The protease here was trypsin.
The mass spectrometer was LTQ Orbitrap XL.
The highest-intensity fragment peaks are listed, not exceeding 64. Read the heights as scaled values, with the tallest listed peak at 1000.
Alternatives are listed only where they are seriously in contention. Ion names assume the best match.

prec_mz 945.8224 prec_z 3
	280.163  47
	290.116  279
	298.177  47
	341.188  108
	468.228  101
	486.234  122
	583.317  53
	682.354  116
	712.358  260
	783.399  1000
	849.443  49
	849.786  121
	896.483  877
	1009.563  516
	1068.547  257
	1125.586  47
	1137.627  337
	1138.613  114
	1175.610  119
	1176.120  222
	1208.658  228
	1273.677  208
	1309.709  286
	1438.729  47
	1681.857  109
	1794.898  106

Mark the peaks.
TPV-H2O internal	280.163
b3	290.116
TPV internal	298.177
y3	341.188
b5-H2O	468.228
b5	486.234
y5	583.317
b7-H2O	682.354
y6	712.358
y7	783.399
y8	896.483
y9	1009.563
y19^2	1068.547
y10	1137.627
y21^2	1175.610
y21^2 13C	1176.120
y11	1208.658
y23^2	1273.677
y12	1309.709
y13	1438.729
y15	1681.857
y16	1794.898

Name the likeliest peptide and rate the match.
MGTPVTINQVLDQETAQLIAEELGHK
Reliability: 0.99
Other contenders: none close

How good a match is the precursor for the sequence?
The theoretical value, m/z 945.8234, yields a relative error of -1.1 ppm.

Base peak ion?
It is y7 at m/z 783.399: the last 7 residues (AEELGHK), charge 1+.